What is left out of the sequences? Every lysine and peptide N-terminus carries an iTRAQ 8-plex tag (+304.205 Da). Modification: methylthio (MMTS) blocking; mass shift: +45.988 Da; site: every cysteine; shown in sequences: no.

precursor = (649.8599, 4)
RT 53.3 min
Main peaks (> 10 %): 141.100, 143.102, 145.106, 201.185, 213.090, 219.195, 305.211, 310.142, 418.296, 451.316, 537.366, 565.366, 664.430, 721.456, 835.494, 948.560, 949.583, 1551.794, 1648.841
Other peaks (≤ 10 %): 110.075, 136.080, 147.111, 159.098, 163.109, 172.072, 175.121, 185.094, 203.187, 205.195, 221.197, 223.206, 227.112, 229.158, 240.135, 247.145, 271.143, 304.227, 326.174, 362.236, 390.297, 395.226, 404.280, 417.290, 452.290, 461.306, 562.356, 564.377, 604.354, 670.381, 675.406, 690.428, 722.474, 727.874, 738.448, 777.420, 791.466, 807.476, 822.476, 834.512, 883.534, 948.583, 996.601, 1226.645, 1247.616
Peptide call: LFVGNLPPDITEEEMRK
Match probability: 99%
Mods: only the fixed ones; Chemical formula: C102[13C]14H190N28[15N]2O34S; Precursor mass error: -3.3 ppm; Matched intensity: 55%; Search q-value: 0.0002; Measured neutral mass: 2595.410 Da; Order taken from the database: D9-I10, T11-E14, M15-R16
Matched peaks: 172.07 = GN internal, 247.15 = FV internal, 305.21 = whole tag, 390.30 = a(1), 418.30 = b(1), 451.32 = y(1), 537.37 = a(2), 565.37 = b(2), 664.43 = b(3), 721.46 = b(4), 727.87 = y(9)++, 738.45 = y(3), 835.49 = b(5), 948.58 = b(6), 1226.65 = y(7), 1551.79 = y(10), 1648.84 = y(11)

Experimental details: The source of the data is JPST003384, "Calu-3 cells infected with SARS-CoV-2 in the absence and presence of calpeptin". Sample source (organism): Homo sapiens. Sample conditions: strain: Calu-3; material: cells. Enzymatic digestion was performed using trypsin. The instrument was TripleTOF 5600.